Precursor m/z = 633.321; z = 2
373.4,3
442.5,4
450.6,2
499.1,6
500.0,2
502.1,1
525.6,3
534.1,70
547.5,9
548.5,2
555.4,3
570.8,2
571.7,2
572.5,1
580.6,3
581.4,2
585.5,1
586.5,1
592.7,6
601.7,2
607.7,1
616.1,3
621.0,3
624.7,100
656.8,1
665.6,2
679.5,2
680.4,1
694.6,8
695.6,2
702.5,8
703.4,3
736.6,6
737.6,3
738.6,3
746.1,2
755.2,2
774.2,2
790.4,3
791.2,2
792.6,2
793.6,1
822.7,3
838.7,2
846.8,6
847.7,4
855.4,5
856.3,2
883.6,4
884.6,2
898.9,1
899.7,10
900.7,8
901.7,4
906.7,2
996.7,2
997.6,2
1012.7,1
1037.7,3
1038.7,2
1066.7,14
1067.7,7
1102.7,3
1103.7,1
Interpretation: QAPFQM[Oxidation]PFGVK
ID confidence: 95%
Molecular formula: C59H88N14O15S; Explained intensity: 63%; Bond coverage: 5 of 10; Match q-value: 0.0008; Protein match: Gamma carbonic anhydrase (SELMODRAFT_145865, D8RCC3); Species: Selaginella moellendorffii; Order not shown by the fragments: Q1-A2, P3-F4, F8-K11
Labelled peaks:
y4 450.6
y9++ 534.1
y5 547.5
y5 M+1 548.5
b5-NH3 555.4
precursor-H2O++ 624.7
y6 694.6
y6 M+1 695.6
b6-NH3 702.5
b6-NH3 M+1 703.4
y7 822.7
y9 1066.7
y9 M+1 1067.7
b10-NH3 1102.7
b10-NH3 M+1 1103.7

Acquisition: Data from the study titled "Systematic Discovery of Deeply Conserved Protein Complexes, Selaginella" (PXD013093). The sample analysed here came from Selaginella moellendorffii. The proteins were cleaved with trypsin. Recorded on Orbitrap Fusion Lumos. Fragments were measured at unit resolution, so match them within 0.5 m/z.